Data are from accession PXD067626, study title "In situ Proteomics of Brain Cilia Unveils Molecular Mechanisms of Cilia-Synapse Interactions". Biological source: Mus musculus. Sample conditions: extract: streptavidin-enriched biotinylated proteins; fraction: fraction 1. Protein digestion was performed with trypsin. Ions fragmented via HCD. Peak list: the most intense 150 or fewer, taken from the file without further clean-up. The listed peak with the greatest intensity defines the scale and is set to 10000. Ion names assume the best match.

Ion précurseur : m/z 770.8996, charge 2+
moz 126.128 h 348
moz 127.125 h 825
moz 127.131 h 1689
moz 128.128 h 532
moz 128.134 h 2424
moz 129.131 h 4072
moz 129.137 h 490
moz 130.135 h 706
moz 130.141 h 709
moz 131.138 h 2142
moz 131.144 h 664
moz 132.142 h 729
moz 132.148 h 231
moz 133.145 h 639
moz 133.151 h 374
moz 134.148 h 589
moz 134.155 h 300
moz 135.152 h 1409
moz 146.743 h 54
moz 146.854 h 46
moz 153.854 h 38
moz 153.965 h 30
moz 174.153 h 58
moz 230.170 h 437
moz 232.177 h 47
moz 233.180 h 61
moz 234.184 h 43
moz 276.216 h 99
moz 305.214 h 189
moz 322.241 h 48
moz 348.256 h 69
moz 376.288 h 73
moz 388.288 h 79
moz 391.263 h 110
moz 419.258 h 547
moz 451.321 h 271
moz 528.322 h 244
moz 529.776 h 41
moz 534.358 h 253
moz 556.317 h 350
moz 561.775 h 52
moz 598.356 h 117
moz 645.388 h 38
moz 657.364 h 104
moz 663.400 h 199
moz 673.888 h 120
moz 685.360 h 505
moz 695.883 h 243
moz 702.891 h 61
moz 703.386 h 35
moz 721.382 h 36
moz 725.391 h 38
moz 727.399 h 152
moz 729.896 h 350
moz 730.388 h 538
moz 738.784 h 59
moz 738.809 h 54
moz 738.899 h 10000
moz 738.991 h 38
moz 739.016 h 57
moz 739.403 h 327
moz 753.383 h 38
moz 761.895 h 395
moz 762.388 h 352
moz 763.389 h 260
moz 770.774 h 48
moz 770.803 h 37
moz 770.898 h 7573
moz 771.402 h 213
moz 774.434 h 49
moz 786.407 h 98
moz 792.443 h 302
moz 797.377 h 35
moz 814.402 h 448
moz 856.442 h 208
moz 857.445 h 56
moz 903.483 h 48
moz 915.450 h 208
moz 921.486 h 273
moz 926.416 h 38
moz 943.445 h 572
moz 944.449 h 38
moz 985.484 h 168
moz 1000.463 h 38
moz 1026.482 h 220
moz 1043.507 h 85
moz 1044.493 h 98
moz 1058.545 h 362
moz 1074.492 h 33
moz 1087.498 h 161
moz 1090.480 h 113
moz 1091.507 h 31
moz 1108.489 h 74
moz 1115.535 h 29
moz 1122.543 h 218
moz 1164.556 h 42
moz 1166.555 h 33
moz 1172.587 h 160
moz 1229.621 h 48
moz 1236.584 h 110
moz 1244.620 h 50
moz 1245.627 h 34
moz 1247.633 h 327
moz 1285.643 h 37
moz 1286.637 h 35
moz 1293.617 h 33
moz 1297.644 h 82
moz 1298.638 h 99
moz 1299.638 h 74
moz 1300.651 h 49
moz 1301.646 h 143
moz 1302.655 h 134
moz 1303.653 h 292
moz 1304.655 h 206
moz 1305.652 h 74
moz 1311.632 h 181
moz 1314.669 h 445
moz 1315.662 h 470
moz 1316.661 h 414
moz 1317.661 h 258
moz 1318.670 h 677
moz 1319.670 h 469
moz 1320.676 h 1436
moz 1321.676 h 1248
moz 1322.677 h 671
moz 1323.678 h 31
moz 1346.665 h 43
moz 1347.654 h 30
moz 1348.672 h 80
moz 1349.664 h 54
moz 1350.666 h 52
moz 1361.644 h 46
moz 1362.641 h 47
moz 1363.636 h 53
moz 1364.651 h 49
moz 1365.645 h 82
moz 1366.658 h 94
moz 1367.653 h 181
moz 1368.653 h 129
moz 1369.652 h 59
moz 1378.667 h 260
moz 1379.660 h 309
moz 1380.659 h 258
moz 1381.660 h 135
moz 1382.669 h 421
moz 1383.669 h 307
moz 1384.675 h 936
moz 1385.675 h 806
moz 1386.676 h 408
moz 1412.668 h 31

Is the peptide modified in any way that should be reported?
Yes, namely a TMTpro tag on the N-terminus, oxidation on M6 and a TMTpro tag on K7.

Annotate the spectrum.
y1 +K[TMTpro]	451.321
y2 +M[Oxidation]	598.356
y3 +E	727.399
y4 +E	856.442
y5 +E	985.484
y6 +H	1122.543
y6^2+	561.775
b1 +[TMTpro]-N	419.258
b2 +H	556.317
b3 +E	685.360
b4 +E	814.402
b5 +E	943.445
b6 +M[Oxidation]	1090.480
y2-CH4SO	534.358
y3-CH4SO	663.400
y4-CH4SO	792.443
y5-CH4SO	921.486
y6-CH4SO	1058.545
y6-CH4SO^2+	529.776
b4-NH3	797.377
b5-NH3	926.416
b6-CH4SO	1026.482
a1	391.263
a2	528.322
a3	657.364
a4	786.407
a5	915.450
p-CH4SO^2+	738.899
p-H2O^2+	761.895
p-NH3^2+	762.388
p^2+	770.898
tag ion	305.214
reporter ion	126.128
reporter ion	127.125
reporter ion	127.131
reporter ion	128.128
reporter ion	128.134
reporter ion	129.131
reporter ion	129.137
reporter ion	130.135
reporter ion	130.141
reporter ion	131.138
reporter ion	131.144
reporter ion	132.142
reporter ion	132.148
reporter ion	133.145
reporter ion	133.151
reporter ion	134.148
reporter ion	134.155
reporter ion	135.152
p-CH4SO^2+ isotope	739.403
p^2+ isotope	771.402
y4 isotope	857.445
b5 isotope	944.449

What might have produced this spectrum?
[TMTpro]-NHEEEM[Oxidation]K[TMTpro], probability 0.99

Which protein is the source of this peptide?
Keratin, type I cytoskeletal 24 (Krt24, A1L317), residues 281 to 287; number of other genes with the same peptide: 4.

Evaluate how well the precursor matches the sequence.
Error in ppm: -0.1 (calculated m/z 770.8997).

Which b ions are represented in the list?
b1, b2, b3, b4, b5 and b6.

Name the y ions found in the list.
y1, y2, y3, y4, y5 and y6.